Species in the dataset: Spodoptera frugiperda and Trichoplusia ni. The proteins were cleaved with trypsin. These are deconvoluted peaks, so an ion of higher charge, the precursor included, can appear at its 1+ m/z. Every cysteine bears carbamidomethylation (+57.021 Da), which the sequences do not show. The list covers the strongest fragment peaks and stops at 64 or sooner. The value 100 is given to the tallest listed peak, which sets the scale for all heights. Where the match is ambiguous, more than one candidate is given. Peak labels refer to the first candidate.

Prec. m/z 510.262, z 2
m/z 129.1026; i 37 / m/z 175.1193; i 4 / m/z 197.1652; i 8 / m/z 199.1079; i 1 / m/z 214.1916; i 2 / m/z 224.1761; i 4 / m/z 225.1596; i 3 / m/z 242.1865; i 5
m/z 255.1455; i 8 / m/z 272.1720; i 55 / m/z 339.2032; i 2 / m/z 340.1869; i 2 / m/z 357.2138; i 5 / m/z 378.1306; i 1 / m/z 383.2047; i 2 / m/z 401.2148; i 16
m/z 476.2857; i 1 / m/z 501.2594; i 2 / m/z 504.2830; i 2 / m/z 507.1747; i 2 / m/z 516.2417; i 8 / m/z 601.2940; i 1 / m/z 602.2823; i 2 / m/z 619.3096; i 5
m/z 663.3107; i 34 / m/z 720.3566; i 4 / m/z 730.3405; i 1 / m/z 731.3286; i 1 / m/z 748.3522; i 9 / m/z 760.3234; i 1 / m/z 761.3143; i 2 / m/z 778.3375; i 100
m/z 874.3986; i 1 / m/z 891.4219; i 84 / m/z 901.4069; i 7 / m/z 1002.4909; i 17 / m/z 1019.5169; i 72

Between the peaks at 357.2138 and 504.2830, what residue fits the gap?
The observed gap, 147.0692, agrees with the residue mass of phenylalanine (F), 147.0684.

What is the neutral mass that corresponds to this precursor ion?
Computed: 1018.509 Da. Method: (m/z − 1.00728) × 2.

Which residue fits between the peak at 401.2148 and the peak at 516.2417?
The step is 115.0269; aspartate (D) has residue mass 115.0269 and matches it.

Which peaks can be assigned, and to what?
y(1) +R 175.1193
y(2) +P 272.1720
y(3) +E 401.2148
y(4) +D 516.2417
y(5) +F 663.3107
y(6) +D 778.3375
y(7) +L 891.4219
b(2) +KL 242.1865
b(3) +D 357.2138
b(4) +F 504.2830
b(5) +D 619.3096
b(6) +E 748.3522
y(2)-NH3 255.1455
y(3)-H2O 383.2047
y(6)-H2O 760.3234
y(6)-NH3 761.3143
y(7)-NH3 874.3986
b(2)-H2O 224.1761
b(2)-NH3 225.1596
b(3)-H2O 339.2032
b(3)-NH3 340.1869
b(5)-H2O 601.2940
b(5)-NH3 602.2823
b(6)-H2O 730.3405
b(6)-NH3 731.3286
a(2) 214.1916
a(4) 476.2857
a(6) 720.3566
p-H2O^2 501.2594
p 1019.5169
DFD internal 378.1306
DFDE internal 507.1747

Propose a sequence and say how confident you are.
KLDFDEPR (prob. 99%)

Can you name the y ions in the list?
y1, y2, y3, y4, y5, y6 and y7.

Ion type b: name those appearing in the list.
b2, b3, b4, b5 and b6.